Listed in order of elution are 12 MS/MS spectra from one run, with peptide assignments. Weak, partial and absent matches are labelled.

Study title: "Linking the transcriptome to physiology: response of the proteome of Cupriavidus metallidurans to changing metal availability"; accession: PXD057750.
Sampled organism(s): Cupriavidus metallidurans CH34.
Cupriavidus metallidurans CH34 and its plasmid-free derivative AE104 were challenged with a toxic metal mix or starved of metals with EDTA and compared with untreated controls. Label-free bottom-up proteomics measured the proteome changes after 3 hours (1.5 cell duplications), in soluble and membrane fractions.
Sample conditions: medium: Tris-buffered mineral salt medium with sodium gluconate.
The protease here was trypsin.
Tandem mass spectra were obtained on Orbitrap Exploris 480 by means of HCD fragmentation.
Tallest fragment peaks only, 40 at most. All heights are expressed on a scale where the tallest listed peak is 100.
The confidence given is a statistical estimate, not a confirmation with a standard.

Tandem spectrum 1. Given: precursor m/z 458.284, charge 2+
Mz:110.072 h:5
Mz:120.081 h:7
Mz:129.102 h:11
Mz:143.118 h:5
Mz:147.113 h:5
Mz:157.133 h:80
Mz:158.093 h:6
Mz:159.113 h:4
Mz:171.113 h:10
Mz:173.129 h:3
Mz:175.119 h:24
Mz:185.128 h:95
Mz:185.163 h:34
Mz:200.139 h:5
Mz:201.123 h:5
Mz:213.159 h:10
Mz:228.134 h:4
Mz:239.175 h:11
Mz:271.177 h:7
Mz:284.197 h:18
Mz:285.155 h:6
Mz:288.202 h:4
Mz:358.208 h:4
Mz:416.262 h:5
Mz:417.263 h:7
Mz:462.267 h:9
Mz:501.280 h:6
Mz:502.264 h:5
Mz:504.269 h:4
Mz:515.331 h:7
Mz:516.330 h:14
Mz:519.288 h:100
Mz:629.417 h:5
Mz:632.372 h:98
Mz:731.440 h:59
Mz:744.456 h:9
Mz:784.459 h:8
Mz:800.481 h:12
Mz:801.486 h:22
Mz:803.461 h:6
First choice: ALVIGSSLR [firm, 99%]
Modified residues: none; Formula: C40H74N12O12; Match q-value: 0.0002; Species: Cupriavidus metallidurans; Order not fixed by the main ion series: A1-L2
Identified fragments:
int(IG-CO) 143.118
a(2) 157.133
y(1)-NH3 158.093
int(IG) 171.113
int(SL-CO) 173.129
y(1) 175.119
b(2) 185.128
int(LV-CO) 185.163
int(SL) 201.123
int(LV) 213.159
y(2)-NH3 271.177
b(3) 284.197
y(2) 288.202
y(3)-NH3 358.208
y(4) 462.267
y(5)-H2O 501.280
y(5)-NH3 502.264
y(5) 519.288
y(6) 632.372
y(7) 731.440

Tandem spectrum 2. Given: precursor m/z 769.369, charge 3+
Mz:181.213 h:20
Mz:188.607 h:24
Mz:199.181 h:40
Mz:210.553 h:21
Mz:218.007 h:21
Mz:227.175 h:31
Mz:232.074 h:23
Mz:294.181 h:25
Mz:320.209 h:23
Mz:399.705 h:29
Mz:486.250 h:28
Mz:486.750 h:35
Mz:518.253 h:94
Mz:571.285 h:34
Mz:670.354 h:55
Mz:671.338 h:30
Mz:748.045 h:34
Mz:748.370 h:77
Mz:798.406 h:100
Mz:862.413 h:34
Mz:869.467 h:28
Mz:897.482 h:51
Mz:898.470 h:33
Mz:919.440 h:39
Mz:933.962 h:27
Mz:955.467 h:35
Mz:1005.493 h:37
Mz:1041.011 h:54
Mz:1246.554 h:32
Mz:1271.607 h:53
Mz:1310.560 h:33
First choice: DREGLVQVVC[+57.0215]DPDRPEM[+15.9949]FK [good, 90%]
Modified residues: carbamidomethylation on C10 and oxidation on M17; Formula: C97H156N28O33S2; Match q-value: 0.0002; Species: Cupriavidus metallidurans; Order not fixed by the main ion series: D1-L5, C10-D11, P12-M17, F18-K19
Identified fragments:
y(2) 294.181
b(7)^2 399.705
y(8)-CH4SO^2 486.250
y(8)^2 518.253
b(5) 571.285
b(6) 670.354
b(7) 798.406
b(8) 897.482
y(10)-CH4SO 1246.554
b(11) 1271.607
y(10) 1310.560

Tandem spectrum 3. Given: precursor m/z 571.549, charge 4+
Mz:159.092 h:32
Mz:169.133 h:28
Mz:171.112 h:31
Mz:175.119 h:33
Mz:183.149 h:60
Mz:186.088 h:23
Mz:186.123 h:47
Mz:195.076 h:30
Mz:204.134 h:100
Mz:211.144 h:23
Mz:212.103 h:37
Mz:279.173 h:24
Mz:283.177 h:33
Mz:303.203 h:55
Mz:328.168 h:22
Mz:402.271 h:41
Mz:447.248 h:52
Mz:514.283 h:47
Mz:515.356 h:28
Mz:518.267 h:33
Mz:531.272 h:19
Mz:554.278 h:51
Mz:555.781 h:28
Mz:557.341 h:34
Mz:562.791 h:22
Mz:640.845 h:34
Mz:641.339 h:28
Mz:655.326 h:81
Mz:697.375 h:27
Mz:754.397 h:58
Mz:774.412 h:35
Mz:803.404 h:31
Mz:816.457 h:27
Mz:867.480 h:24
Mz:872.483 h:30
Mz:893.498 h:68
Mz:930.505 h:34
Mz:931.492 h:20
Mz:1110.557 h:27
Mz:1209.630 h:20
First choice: RGMSVM[+15.9949]STGAPISVPVGHGTLGR [tentative, 60%]
Identified fragments:
y(1) 175.119
y(9)^2 447.248
y(21)^4 518.267
b(5) 531.272
y(7) 697.375
y(9) 893.498

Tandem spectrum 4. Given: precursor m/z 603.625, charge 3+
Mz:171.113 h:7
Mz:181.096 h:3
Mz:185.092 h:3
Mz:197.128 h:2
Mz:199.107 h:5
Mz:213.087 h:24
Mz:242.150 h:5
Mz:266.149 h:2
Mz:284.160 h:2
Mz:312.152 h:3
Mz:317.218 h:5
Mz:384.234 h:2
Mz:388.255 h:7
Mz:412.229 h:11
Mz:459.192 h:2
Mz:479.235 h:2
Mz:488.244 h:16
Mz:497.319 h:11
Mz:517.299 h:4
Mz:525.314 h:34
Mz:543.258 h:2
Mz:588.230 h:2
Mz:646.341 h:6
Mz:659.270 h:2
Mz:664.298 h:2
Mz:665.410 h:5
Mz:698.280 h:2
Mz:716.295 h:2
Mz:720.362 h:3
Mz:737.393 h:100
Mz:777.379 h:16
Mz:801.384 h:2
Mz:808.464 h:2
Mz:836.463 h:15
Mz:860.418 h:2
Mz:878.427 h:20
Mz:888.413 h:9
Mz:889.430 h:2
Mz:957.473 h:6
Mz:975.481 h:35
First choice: MPSAVGYQPTLAEEMGK [good, 90%]
Modified residues: none; Formula: C78H125N19O26S2; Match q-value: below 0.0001; Species: Cupriavidus metallidurans; Order not fixed by the main ion series: M1-G6, Y7-Q8, A12-K17
Identified fragments:
y(9)-H2O^2 479.235
y(9)^2 488.244
b(6) 543.258
y(6) 664.298
y(7) 777.379
y(8)-H2O 860.418
y(8) 878.427
y(9)-H2O 957.473
y(9) 975.481

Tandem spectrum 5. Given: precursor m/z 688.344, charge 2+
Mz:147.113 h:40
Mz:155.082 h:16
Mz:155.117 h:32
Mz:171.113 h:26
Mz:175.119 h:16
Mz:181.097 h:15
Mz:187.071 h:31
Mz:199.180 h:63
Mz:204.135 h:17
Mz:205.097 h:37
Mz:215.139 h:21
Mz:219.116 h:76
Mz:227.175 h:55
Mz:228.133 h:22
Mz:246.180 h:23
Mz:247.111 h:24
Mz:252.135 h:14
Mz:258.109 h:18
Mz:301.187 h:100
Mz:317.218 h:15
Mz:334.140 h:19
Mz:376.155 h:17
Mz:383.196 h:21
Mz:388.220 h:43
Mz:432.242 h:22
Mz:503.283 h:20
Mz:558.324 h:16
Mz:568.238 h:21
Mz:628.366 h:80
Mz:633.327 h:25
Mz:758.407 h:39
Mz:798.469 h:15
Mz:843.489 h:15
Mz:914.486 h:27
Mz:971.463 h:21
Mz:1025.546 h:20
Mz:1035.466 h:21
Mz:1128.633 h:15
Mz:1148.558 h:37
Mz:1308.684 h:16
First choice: VQSALLEAMEER [tentative, 40%]
Identified fragments:
y(1) 175.119
b(2) 228.133
y(10) 1148.558

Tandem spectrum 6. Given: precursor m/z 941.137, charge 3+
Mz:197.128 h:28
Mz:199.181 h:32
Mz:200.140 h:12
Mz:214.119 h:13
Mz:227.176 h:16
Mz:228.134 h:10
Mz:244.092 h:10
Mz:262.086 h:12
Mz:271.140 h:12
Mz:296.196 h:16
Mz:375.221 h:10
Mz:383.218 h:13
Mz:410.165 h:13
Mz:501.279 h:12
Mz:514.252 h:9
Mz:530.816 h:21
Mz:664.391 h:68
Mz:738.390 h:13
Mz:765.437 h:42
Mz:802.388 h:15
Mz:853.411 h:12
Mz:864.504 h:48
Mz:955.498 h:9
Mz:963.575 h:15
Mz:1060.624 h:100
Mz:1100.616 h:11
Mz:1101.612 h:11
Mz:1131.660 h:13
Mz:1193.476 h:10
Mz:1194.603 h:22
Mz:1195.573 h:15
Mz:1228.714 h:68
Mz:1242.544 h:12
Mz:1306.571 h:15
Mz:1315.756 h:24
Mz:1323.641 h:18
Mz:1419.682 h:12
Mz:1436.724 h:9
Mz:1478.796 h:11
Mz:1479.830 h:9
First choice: LLDGDAGPNTGGM[+15.9949]GAYSPAPVVTPALHAR [good, 90%]
Modified residues: oxidation on M13; Formula: C122H193N35O40S; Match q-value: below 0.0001; Species: Cupriavidus metallidurans; Order not fixed by the main ion series: D3-D5, A6-N9, T10-A15, P24-L26, H27-R29
Identified fragments:
int(PV) 197.128
a(2) 199.181
b(2) 227.176
int(GDA) 244.092
int(GGM[+15.9949]) 262.086
int(PVV) 296.196
y(3) 383.218
b(5) 514.252
y(10)^2 530.816
y(6) 664.391
y(7) 765.437
b(9) 853.411
y(8) 864.504
y(9) 963.575
y(10) 1060.624
y(11) 1131.660
y(12) 1228.714
y(13) 1315.756
y(14) 1478.796

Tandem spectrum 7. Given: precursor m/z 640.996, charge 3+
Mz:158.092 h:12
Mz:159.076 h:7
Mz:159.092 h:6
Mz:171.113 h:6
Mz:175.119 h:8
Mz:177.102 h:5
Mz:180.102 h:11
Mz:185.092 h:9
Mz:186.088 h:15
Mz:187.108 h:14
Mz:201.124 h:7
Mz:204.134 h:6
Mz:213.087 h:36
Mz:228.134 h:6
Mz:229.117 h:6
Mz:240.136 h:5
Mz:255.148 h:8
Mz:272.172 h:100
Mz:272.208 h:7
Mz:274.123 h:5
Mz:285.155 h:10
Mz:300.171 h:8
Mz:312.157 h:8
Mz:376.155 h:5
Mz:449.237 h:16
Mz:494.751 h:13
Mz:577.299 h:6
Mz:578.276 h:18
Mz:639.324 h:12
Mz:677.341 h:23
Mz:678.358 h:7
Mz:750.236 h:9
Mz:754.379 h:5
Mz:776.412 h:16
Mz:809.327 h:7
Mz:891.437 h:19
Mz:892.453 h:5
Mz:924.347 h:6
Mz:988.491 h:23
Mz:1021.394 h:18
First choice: WLAQGTIYPDVVESGGTK [good, 90%]
Modified residues: none; Formula: C87H133N21O28; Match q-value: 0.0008; Species: Cupriavidus metallidurans; Order not fixed by the main ion series: W1-L2, A3-Y8, S14-K18
Identified fragments:
int(QG-CO) 158.092
int(GT) 159.076
imm(W) 159.092
int(PD-CO) 185.092
int(QG) 186.088
int(VE-CO) 201.124
int(PD) 213.087
int(VE) 229.117
a(2) 272.172
b(2) 300.171
int(PDV) 312.157
y(5) 449.237
y(10)^2 494.751
y(6) 578.276
b(6)-H2O 639.324
y(7) 677.341
y(8) 776.412
y(9) 891.437
y(10) 988.491

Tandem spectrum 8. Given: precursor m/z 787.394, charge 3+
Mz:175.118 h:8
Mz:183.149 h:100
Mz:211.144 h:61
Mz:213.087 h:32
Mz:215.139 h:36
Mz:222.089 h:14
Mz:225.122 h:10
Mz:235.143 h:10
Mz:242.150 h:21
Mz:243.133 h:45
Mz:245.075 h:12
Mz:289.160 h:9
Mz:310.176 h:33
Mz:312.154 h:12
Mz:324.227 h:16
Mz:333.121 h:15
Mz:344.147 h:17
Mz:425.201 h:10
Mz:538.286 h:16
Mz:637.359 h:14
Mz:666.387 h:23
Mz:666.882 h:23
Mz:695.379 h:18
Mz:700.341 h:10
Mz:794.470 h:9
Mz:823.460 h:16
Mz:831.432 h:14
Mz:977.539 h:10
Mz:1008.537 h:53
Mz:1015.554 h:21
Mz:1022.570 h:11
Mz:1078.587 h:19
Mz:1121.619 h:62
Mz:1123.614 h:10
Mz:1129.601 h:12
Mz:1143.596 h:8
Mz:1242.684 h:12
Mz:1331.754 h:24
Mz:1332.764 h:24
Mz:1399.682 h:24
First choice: LEYVDEVLPEDQVFETHGIK [tentative, 60%]
Identified fragments:
a(2) 215.139
b(2)-H2O 225.122
b(2) 243.133
y(12)^2 700.341
y(7) 831.432
y(12) 1399.682
Probably co-isolated: LQPILGQSVVLDYK (2+), giving b(2) 242.150, y(2) 310.176, y(3) 425.201, y(4) 538.286, y(5) 637.359, y(7) 823.460, y(9) 1008.537, y(10) 1121.619, y(12) 1331.754

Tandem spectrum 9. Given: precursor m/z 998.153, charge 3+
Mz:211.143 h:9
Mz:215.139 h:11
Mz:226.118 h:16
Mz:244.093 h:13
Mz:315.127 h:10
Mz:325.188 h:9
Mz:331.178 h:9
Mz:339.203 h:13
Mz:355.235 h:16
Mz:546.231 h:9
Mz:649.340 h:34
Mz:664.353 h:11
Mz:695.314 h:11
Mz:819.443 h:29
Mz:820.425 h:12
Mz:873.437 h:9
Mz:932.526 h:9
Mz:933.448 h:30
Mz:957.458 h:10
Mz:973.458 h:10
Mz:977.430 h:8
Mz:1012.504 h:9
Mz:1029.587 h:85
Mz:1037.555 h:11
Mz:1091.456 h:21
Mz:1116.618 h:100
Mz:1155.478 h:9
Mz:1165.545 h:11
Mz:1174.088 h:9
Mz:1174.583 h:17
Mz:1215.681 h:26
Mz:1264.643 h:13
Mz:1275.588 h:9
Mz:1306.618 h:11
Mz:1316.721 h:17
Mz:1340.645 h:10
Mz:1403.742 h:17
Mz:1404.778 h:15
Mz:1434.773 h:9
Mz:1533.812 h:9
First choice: LIQAGDC[+57.0215]DAM[+15.9949]LAGGAESTVSPLGIGGFAAAR [good, 90%]
Modified residues: carbamidomethylation on C7 and oxidation on M10; Formula: C126H206N36O44S2; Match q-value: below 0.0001; Species: Cupriavidus metallidurans; Order not fixed by the main ion series: L1-Q3, A4-M10, L11-A12, G13-E16, G23-I24, G25-R31
Identified fragments:
int(PL) 211.143
int(AGD) 244.093
int(GGAE) 315.127
b(3) 355.235
y(7) 649.340
y(9) 819.443
y(10) 932.526
y(11) 1029.587
b(10) 1091.456
y(12) 1116.618
y(13) 1215.681
b(12) 1275.588
y(14) 1316.721
y(15) 1403.742

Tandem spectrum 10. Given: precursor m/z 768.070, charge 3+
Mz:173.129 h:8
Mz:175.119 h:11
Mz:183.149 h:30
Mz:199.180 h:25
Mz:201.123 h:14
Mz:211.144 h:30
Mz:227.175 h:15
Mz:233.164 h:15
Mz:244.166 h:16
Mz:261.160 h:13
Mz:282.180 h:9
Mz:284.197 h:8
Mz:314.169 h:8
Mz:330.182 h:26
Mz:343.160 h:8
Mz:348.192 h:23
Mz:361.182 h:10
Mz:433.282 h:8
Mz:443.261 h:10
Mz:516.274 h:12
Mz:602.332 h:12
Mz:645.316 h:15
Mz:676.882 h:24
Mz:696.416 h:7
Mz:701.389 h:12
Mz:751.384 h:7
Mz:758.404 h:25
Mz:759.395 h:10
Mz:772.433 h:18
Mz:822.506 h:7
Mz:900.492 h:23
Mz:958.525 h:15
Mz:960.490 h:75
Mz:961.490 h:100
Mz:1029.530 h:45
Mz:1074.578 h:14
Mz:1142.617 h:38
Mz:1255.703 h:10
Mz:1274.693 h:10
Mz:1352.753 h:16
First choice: IIGIDLGTTNSC[+57.0215]VSILEGNTPK [good, 90%]
Modified residues: carbamidomethylation on C12; Formula: C98H168N26O35S; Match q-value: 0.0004; Species: Cupriavidus metallidurans; Order not fixed by the main ion series: I4-V13, S14-I15, G18-T20, P21-K22
Identified fragments:
a(2) 199.180
b(2) 227.175
y(2) 244.166
b(3) 284.197
y(5) 516.274
y(6) 645.316
y(7) 758.404
y(9) 958.525

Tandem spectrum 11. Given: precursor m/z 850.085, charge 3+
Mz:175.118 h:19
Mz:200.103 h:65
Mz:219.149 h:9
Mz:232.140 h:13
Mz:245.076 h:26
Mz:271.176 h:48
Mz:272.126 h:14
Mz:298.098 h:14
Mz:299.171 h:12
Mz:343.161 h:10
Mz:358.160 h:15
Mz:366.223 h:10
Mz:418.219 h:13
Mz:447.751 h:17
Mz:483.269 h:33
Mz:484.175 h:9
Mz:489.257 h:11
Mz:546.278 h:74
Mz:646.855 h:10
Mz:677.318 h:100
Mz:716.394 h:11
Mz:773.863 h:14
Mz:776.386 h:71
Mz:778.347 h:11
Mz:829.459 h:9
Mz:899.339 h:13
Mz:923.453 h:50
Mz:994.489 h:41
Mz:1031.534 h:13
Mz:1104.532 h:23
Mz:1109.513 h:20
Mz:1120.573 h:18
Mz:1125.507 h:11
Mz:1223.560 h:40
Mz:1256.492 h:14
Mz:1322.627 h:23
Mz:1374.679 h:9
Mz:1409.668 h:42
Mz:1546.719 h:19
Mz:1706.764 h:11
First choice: LVSGEWIGALAMSEPNAGSDVVSMK [tentative, 60%]
Identified fragments:
y(11) 1104.532
Probably co-isolated: AAGVDEIWC[+57.0215]HSVNDAFVMGAWGR (3+), giving y(1) 175.118, b(3) 200.103, y(2) 232.140, b(4) 299.171, y(3) 418.219, y(4) 489.257, y(5) 546.278, y(6) 677.318, y(7) 776.386, y(8) 923.453, y(9) 994.489, y(10) 1109.513, y(11) 1223.560, y(12) 1322.627, y(13) 1409.668, y(14) 1546.719

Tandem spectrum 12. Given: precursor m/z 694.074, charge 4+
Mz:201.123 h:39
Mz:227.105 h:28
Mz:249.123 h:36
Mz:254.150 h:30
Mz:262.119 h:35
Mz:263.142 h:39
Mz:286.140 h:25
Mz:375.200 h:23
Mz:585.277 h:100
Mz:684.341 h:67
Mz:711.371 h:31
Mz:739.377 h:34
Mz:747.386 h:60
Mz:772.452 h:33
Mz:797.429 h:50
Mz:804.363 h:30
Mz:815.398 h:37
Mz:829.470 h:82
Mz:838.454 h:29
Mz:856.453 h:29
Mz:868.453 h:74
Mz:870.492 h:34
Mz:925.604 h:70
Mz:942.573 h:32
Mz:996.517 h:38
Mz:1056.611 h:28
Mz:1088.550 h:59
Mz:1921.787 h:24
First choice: GAFTGEVAASMLGEFGC[+57.0215]GYALVGHSER [tentative, 60%]
Identified fragments:
int(GEV) 286.140
y(5) 585.277
y(6) 684.341
y(7) 797.429
y(8) 868.453
y(10) 1088.550